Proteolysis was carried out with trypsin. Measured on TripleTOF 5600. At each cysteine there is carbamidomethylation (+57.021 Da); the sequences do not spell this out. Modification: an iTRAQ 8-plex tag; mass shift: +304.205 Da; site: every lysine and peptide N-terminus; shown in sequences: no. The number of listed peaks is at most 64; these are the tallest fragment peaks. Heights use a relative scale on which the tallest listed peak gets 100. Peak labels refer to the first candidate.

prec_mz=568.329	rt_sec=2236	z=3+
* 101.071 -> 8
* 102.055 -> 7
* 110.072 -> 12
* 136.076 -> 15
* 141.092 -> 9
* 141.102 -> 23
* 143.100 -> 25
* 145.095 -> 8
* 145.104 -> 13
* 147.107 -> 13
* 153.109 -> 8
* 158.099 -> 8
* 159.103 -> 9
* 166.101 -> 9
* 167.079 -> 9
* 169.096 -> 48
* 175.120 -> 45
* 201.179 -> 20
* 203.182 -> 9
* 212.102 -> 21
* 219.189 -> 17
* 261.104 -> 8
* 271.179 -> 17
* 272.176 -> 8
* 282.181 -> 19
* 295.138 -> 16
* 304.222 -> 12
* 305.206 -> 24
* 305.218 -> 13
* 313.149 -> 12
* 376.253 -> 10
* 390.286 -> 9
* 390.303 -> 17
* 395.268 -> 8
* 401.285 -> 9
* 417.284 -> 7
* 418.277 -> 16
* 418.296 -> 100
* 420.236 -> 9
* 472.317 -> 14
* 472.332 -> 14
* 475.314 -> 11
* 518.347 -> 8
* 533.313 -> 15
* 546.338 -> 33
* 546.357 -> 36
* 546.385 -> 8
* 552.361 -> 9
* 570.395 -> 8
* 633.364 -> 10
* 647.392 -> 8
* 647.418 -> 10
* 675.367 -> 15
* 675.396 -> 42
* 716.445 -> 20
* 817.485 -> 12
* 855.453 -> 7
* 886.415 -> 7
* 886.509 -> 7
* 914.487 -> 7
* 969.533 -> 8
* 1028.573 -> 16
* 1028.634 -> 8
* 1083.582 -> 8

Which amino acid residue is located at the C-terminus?
The residue is arginine (R).

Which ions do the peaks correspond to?
  175.12 y1
  401.29 y3
  472.33 y4
  716.45 y6
  817.49 y7
  1028.57 y9
  418.30 b1
  546.36 b2
  675.40 b3
  886.51 b5
  271.18 y2-NH3
  552.36 y5-NH3
  969.53 b6-H2O
  390.30 a1
  647.39 a3
  282.18 PAI internal
  295.14 PNT-H2O internal
  313.15 PNT internal
  395.27 PAIL internal
  101.07 immonium Q
  102.06 immonium E

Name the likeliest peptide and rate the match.
IQEPNTFPAILR
Assignment confidence: 0.99